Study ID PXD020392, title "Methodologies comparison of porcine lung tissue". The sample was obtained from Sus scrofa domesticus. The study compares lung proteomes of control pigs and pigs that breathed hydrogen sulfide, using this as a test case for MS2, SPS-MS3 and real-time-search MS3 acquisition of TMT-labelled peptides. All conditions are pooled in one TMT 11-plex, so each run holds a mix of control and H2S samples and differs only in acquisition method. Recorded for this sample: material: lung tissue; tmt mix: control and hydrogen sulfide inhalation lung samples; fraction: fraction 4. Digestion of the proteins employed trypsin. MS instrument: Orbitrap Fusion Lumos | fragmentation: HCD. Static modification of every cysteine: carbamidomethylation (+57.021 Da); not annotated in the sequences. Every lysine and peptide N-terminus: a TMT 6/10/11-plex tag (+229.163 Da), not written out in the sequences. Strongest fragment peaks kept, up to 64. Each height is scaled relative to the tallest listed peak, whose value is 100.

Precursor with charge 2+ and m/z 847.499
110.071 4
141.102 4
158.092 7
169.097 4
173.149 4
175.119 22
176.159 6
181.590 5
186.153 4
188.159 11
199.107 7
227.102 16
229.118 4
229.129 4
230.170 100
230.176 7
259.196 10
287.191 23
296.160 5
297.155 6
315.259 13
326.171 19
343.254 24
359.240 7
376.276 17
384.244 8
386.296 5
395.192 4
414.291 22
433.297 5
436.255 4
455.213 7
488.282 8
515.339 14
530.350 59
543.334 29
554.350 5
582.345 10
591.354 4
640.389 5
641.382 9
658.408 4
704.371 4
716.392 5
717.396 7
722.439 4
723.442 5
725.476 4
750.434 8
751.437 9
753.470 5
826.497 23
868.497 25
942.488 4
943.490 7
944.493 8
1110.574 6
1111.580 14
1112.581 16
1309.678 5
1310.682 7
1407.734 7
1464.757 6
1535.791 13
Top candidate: LAEPLDPAQPGK
Estimated probability: 99%
PTMs: only the fixed ones
Elemental formula: C71[13C]8H130N16[15N]2O22
Calculated monoisotopic mass: 1692.9816 Da
Matched intensity: 55%
Bonds covered: 10 of 11
Protein match: Cytoplasmic aconitate hydratase (ACO1, A0A0B8RTY4)
Position in protein: 8-19
Protein's organism: Sus scrofa
Peptide ends: one end was not made by the enzyme
Fragment matches:
tag ion: 230.170
PAQ internal: 297.155
a1: 315.259
PLD internal: 326.171
b1: 343.254
y1: 376.276
a2: 386.296
b2: 414.291
y2: 433.297
EPLD internal: 455.213
a3: 515.339
y3: 530.350
b3: 543.334
b4: 640.389
y4-NH3: 641.382
y4: 658.408
a5: 725.476
b5: 753.470
y6: 826.497
b6: 868.497